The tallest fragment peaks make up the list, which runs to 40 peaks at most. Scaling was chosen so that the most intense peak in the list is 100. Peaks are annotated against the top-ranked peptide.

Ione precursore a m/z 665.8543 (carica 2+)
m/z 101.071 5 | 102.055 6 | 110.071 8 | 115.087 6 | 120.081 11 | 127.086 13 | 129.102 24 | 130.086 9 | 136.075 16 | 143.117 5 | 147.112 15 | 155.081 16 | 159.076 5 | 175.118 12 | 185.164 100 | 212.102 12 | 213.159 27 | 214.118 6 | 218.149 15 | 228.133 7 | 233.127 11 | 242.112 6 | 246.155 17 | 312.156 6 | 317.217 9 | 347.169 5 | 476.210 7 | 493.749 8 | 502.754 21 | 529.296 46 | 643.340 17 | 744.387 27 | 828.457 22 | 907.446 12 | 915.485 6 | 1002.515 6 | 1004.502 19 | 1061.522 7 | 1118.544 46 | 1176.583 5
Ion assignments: y1 at 147.112; y2 at 218.149; y3 at 317.217; y5 at 529.296; y6 at 643.340; y7 at 744.387; y8 at 907.446; y9 at 1004.502; y9++ at 502.754; y10 at 1061.522; y11 at 1118.544; b2 at 213.159; y1-H2O at 129.102; y1-NH3 at 130.086; y9-H2O++ at 493.749; a2 at 185.164; int NP at 212.102; int VGG at 214.118; int PDV at 312.156; int PYTN at 476.210; immonium Y at 136.075
Sequences that fit:
#1 LVGGPYTNPDVAK - 0.99
Modifications: none
Molecular formula: C60H95N15O19
Bonds covered: 10 of 12
Organism: Phaeodactylum tricornutum
Measured neutral mass: 1329.694 Da
Probably mixed in: GPSSSSPASVLDAR, 2+, precursor 665.83. Ions: b2 at 155.081; y1 at 175.118; b3 at 242.112; y2 at 246.155; y8 at 828.457; y9 at 915.485; y10 at 1002.515; y12 at 1176.583

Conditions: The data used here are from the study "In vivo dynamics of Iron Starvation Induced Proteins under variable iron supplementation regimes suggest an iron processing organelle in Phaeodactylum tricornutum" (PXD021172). The material is from Phaeodactylum tricornutum. Sample conditions: material: cells. The digest was prepared with trypsin. Instrument = Q Exactive Plus.